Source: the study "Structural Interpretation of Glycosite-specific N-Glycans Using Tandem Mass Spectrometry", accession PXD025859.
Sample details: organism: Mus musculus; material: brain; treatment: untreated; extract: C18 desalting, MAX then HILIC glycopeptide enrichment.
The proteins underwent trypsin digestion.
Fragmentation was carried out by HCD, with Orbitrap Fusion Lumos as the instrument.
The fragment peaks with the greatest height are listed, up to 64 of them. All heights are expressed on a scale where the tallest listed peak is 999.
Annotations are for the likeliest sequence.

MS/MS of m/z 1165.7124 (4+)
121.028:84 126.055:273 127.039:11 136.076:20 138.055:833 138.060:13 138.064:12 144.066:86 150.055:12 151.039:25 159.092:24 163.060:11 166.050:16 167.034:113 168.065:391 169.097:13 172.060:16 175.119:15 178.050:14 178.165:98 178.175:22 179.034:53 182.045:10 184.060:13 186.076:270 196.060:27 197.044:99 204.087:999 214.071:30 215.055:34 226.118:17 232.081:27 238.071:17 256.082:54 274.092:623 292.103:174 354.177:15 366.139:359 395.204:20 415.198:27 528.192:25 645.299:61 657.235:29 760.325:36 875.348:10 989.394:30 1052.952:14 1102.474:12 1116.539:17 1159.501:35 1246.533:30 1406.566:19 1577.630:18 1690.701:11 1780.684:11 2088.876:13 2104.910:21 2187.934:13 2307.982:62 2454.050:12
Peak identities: y1 +R at 175.119; y3 +GY at 395.204; y5 +SY at 645.299; y6 +D at 760.325; y7 +D at 875.348; y8 +N at 989.394; y9 +L at 1102.474; y10 +G at 1159.501; y11 +S at 1246.533; y12 +C[Carbamidomethyl] at 1406.566; y14 +GN at 1577.630; y15 +L at 1690.701; b3 +LDW at 415.198; HexNAc fragment at 138.055; HexNAc fragment at 144.066; HexNAc-2H2O at 168.065; HexNAc-H2O at 186.076; HexNAc at 204.087; NeuAc-H2O at 274.092; NeuAc at 292.103; HexHexNAc at 366.139; Hex2HexNAc at 528.192; HexHexNAcNeuAc at 657.235; Y0^2 at 1052.952; Y0 at 2104.910; Y1 at 2307.982; Y1+Fuc at 2454.050; Y immonium at 136.076; W immonium at 159.092
Possible peptides:
1) LDWLGN[Glycan:HexNAc5Hex5Fuc1NeuAc2]C[Carbamidomethyl]SGLNDDSYGYR via the M+1 peak: 0.90
Modified residues: an N-glycan of composition HexNAc5Hex5Fuc1NeuAc2 on N6 and carbamidomethylation on C7
Elemental formula: C188H288N32O102S
Monoisotopic mass: 4657.8053 Da
Intensity explained: 78%
Bond coverage: 12 of 17
Protein match: Sodium/potassium-transporting ATPase subunit beta-1 (Atp1b1, P14094)
Order taken from the database: L1-W3, G5-N6, S14-Y15, G16-Y17